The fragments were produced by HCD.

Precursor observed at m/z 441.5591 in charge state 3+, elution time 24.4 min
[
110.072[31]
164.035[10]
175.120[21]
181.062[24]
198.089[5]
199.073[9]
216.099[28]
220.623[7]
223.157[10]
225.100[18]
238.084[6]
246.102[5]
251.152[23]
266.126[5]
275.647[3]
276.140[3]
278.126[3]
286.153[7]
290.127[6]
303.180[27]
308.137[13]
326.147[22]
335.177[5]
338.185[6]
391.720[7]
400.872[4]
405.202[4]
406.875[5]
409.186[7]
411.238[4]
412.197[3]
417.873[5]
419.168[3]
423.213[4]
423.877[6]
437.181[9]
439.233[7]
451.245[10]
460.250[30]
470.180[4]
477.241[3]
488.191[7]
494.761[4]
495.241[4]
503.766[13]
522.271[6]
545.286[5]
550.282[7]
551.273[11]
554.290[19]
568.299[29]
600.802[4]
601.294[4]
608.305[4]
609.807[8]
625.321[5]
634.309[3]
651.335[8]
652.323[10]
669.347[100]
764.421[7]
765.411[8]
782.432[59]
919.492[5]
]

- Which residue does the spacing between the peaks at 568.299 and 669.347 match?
  The gap amounts to 101.048; the matching residue is threonine (T) at residue mass 101.048.

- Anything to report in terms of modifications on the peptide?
  Nope.

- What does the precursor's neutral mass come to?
  With 1.00728 as the proton mass, (m/z − 1.00728) × 3 = 1321.655 Da.

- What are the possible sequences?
  SQTSHLTQHQR, 0.99

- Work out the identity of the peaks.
  110.072 = imm(H), 175.120 = y(1), 198.089 = b(2)-H2O, 199.073 = b(2)-NH3, 216.099 = b(2), 220.623 = y(3)^2+, 223.157 = internal HL-CO, 225.100 = internal SH, 251.152 = internal HL, 266.126 = internal QH, 276.140 = y(4)-NH3^2+, 286.153 = y(2)-NH3, 303.180 = y(2), 308.137 = internal TSH-H2O, 326.147 = internal TSH, 335.177 = y(5)^2+, 338.185 = internal SHL, 391.720 = y(6)^2+, 423.213 = y(3)-NH3, 439.233 = internal TSHL, 451.245 = y(7)-H2O^2+, 460.250 = y(7)^2+, 494.761 = y(8)-H2O^2+, 503.766 = y(8)^2+, 545.286 = y(9)-H2O^2+, 551.273 = y(4)-NH3, 554.290 = y(9)^2+, 568.299 = y(4), 609.807 = y(10)-NH3^2+, 651.335 = y(5)-H2O, 652.323 = y(5)-NH3, 669.347 = y(5), 764.421 = y(6)-H2O, 765.411 = y(6)-NH3, 782.432 = y(6), 919.492 = y(7)

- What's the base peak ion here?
  The annotation at m/z 669.347 is y(5), which stands for the last 5 residues (TQHQR), charge 1+.

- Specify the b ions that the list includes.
  b2.

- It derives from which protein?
  Zinc finger protein 324A (ZNF324, O75467), residues 295 to 305; it is shared, with other genes numbering 1.

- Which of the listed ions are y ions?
  y1, y2, y3, y4, y5, y6, y7, y8 and y9.